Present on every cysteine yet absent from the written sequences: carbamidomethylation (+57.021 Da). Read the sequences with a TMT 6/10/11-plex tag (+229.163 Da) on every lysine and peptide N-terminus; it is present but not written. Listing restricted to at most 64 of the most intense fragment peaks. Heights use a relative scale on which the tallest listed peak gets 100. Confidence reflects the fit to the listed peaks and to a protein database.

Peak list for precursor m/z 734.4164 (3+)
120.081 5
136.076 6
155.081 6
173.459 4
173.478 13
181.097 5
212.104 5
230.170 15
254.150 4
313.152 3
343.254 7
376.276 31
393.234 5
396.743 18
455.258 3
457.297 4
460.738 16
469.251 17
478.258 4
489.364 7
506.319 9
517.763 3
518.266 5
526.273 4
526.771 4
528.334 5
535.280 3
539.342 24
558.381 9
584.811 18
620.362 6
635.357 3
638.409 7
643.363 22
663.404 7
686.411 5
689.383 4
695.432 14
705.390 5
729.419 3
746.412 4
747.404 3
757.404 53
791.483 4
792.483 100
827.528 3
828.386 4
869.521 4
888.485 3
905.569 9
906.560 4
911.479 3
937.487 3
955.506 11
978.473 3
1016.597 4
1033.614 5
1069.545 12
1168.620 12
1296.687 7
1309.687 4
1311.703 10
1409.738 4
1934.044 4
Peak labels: 136.076 -> imm(Y) | 155.081 -> PG internal | 212.104 -> NP internal | 230.170 -> cleaved tag | 254.150 -> PGV internal | 313.152 -> NPT internal | 376.276 -> y1 | 396.743 -> y5(2+) | 457.297 -> b2 | 528.334 -> b3 | 539.342 -> y2 | 638.409 -> y3 | 643.363 -> b4 | 695.432 -> y4 | 757.404 -> b5 | 792.483 -> y5 | 905.569 -> y6 | 937.487 -> b7-H2O | 955.506 -> b7 | 1016.597 -> y7-NH3 | 1033.614 -> y7 | 1069.545 -> b8 | 1168.620 -> b9 | 1296.687 -> b10
Rank 1: NIADNPTNVQLPGVYK
Posterior probability: 98%
Monoisotopic mass: 2200.2258 Da
Mass error: +0.7 ppm
Matched intensity: 62%
Neutral mass: 2200.227 Da
Peptide ends: one end was not made by the enzyme
Order not fixed by the main ion series: N1-I2, P6-T7

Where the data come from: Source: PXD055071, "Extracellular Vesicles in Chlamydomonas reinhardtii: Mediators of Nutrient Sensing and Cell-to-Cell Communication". The sample derives from Chlamydomonas reinhardtii. The sample: material: extracellular vesicles from culture medium. Proteolysis was carried out with trypsin. Instrument = Orbitrap Fusion; fragmentation = HCD.